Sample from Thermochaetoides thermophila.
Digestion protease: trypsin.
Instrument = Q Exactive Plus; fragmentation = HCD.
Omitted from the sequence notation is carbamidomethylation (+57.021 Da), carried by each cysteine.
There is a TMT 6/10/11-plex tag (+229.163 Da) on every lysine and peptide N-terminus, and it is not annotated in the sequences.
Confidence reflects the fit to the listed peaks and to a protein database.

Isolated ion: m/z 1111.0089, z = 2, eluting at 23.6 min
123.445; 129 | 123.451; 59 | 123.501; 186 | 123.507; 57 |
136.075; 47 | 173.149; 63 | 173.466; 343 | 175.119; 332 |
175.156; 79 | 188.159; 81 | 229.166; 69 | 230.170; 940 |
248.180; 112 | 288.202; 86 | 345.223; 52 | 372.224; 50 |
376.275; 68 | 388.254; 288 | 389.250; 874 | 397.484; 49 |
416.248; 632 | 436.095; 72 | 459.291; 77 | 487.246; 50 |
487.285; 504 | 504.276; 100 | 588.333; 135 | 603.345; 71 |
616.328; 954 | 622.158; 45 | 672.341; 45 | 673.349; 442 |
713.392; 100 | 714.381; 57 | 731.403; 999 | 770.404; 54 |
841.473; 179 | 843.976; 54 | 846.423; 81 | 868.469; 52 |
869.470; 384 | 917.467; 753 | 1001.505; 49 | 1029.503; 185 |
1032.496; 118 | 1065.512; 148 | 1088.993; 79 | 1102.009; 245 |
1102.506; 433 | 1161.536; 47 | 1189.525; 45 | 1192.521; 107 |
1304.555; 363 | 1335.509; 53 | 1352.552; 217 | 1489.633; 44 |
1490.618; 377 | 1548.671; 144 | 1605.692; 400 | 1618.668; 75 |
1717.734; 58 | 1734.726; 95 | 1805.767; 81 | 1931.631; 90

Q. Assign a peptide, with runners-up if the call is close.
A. WAEGPVCCDADQVDTLR
Estimated probability: 0.99

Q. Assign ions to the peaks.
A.
731.403 y6
616.328 b3
230.170 intact tag
389.250 y3
917.467 y8
416.248 b1
487.285 b2
673.349 b4
1102.506 parent-17^2
1605.692 y14
869.470 b6
1490.618 b11
1304.555 b9
175.119 y1
388.254 a1
1102.009 parent-18^2
1352.552 y11
1029.503 b7
841.473 a6
1548.671 y13
588.333 a3
1032.496 y9
1192.521 y10
713.392 y6-18
504.276 y4
1734.726 y15
288.202 y2
846.423 y7
1805.767 y16
459.291 a2
1618.668 b12
436.095 int(CCD)
603.345 y5
1717.734 b13
714.381 y6-17
770.404 b5
487.246 y4-17
372.224 y3-17
1001.505 a7
1161.536 a8
1189.525 b8

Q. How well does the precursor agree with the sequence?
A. Theoretical m/z = 1111.0144, thus error = -4.9 ppm.